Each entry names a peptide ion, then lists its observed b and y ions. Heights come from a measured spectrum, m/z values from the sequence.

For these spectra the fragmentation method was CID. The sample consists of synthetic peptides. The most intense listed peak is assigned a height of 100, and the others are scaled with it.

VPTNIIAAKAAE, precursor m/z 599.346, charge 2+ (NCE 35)
197.13 2 b2, 219.10 4 y2,
290.13 3 y3, 298.18 3 b3,
393.74 2 y8++, 412.22 9 b4,
418.23 17 y4, 454.78 2 b9++,
489.27 25 y5, 490.30 19 b10++,
501.28 4 y10++, 525.30 45 b5,
549.81 78 y11++, 560.30 50 y6,
638.39 17 b6, 673.39 100 y7,
709.42 11 b7, 780.46 19 b8,
786.47 18 y8, 900.51 16 y9,
908.56 13 b9, 979.59 9 b10,
1001.56 20 y10, 1050.63 11 b11,
1098.62 3 y11

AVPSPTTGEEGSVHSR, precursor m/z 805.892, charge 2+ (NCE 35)
399.21 1 y3, 628.80 13 y12++,
642.33 2 y6, 720.84 100 y14++,
771.37 2 y7, 957.44 2 y9,
1058.49 2 y10, 1256.59 3 y12,
1440.67 2 y14

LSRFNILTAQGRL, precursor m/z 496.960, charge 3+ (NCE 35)
173.12 2 y3++, 237.15 5 y4++,
272.66 7 y5++, 288.20 2 y2,
309.67 2 b5++, 323.19 29 y6++,
345.22 31 y3, 366.21 22 b6++,
379.73 19 y7++, 422.76 51 b7++,
436.27 5 y8++, 473.28 70 y4,
508.80 14 b9++, 544.32 36 y5,
572.83 35 b10++, 601.34 5 b11++,
618.34 11 b5, 645.37 100 y6,
679.39 21 b12++, 688.39 3 y12++,
731.42 42 b6, 758.45 9 y7,
844.50 15 b7, 945.55 3 b8,
1016.59 2 b9

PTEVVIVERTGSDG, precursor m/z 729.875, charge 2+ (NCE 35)
278.10 2 y3, 328.15 18 b3,
335.12 2 y4, 361.16 3 y7++,
410.69 2 y8++, 427.22 37 b4,
436.17 12 y5, 467.24 2 y9++,
512.30 2 b9++, 526.29 43 b5,
562.82 18 b10++, 566.30 2 y11++,
591.33 5 b11++, 592.27 35 y6,
630.83 4 y12++, 634.85 12 b12++,
639.37 40 b6, 681.35 2 y13++,
692.36 42 b13++, 721.31 43 y7,
738.44 7 b7, 820.38 75 y8,
867.48 14 b8, 933.46 100 y9,
1023.58 34 b9, 1032.53 59 y10,
1124.63 13 b10, 1131.60 12 y11,
1181.65 11 b11, 1260.64 12 y12,
1268.68 1 b12, 1361.69 2 y13

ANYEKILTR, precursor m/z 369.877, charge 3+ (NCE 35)
175.12 3 y1, 186.09 16 b2,
195.13 9 y3++, 251.67 5 y4++,
276.17 25 y2, 303.65 2 b5++,
315.72 5 y5++, 349.15 5 b3,
360.19 8 b6++, 380.24 8 y6++,
389.25 31 y3, 416.73 4 b7++,
461.77 100 y7++, 467.26 1 b8++,
478.19 2 b4, 502.33 4 y4,
518.79 30 y8++, 606.29 3 b5,
719.37 4 b6

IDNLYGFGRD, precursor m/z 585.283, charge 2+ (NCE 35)
229.12 6 b2, 290.15 3 y2,
343.16 22 b3, 347.17 26 y3,
456.25 29 b4, 471.23 11 y8++,
494.24 17 y4, 518.76 45 b9++,
528.74 6 y9++, 551.26 91 y5,
619.31 26 b5, 676.33 6 b6,
714.32 100 y6, 823.40 7 b7,
827.40 12 y7, 880.42 2 b8,
941.45 17 y8, 1036.52 2 b9,
1056.47 3 y9

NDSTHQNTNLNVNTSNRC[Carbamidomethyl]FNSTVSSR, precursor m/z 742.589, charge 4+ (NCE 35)
230.08 1 b2, 349.18 5 y3,
375.69 1 y7++, 448.25 11 y4,
449.22 5 y8++, 506.71 9 b9++,
543.92 1 y14+++, 549.30 11 y5,
555.22 17 b5, 563.25 25 b10++,
576.94 4 y15+++, 607.29 1 y10++,
614.96 4 y16+++, 620.27 21 b11++,
636.33 10 y6, 637.63 6 b17+++,
652.65 11 y17+++, 664.31 6 y11++,
669.81 56 b12++, 683.27 2 b6,
690.97 5 b18+++, 707.83 23 y12++,
724.35 5 y19+++, 726.83 9 b13++,
750.37 7 y7, 758.35 23 y13++,
777.35 11 b14++, 778.01 6 b20+++,
797.32 5 b7, 807.02 26 b21+++,
815.37 100 y14++, 820.87 4 b15++,
840.70 3 b22+++, 850.73 3 y22+++,
864.91 38 y15++, 877.89 1 b16++,
884.42 2 y23+++, 897.44 3 y8,
898.36 3 b8, 902.74 3 b24+++,
913.43 18 y24+++, 921.93 49 y16++,
951.77 2 y25+++, 955.94 2 b17++,
978.47 11 y17++, 1012.41 6 b9,
1035.49 7 y18++, 1109.49 3 b19++,
1125.49 5 b10, 1166.51 2 b20++,
1210.03 1 b21++, 1239.53 3 b11

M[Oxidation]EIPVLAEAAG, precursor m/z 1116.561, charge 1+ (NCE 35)
390.17 2 b3, 531.28 2 y6,
586.29 5 b5, 699.37 6 b6,
727.40 29 y8, 770.41 16 b7,
840.48 3 y9, 899.45 26 b8,
970.49 52 b9, 1041.53 100 b10